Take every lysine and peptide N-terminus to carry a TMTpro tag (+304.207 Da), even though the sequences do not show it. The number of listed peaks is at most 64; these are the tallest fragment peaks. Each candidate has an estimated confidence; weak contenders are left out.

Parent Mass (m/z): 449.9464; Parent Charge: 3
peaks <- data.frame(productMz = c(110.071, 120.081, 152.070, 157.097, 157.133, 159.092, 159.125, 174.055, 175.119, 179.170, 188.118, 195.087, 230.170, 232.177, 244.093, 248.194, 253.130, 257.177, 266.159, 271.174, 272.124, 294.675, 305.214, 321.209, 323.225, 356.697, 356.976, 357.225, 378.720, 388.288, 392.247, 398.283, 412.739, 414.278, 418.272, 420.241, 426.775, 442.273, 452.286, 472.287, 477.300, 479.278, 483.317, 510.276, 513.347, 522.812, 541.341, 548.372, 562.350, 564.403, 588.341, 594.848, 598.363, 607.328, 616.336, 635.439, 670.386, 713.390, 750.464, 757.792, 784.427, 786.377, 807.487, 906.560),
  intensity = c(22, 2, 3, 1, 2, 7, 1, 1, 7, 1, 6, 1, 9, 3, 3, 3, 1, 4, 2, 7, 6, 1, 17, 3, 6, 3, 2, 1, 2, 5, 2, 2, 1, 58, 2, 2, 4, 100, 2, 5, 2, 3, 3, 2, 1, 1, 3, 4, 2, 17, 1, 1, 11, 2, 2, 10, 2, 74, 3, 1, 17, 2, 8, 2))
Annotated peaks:
442.27  b1+
713.39  b4+
414.28  a1+
110.07  immonium H
305.21  intact tag
564.40  y2+
784.43  b5+
598.36  b3+
635.44  y3+
807.49  y5+
271.17  b2++
272.12  internal-VGD
750.46  y4+
541.34  b2+
244.09  internal-GDA
906.56  y6+
513.35  a2+
157.10  internal-VG
Matches:
#1 HVGDALK | near certain, 99%
Mods: only the fixed ones; Calculated mass: 1346.8167 Da; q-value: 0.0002; Neutral mass: 1346.817 Da; Order taken from the database: L6-K7

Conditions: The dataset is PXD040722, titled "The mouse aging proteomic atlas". The sample was obtained from Mus musculus. Experimental condition: strain: C57BL/6J; genotype: wild type; mixed in run: ages 6, 15, 24 and 30 months. Cleavage enzyme: trypsin. The peptides were measured on Orbitrap Fusion Lumos.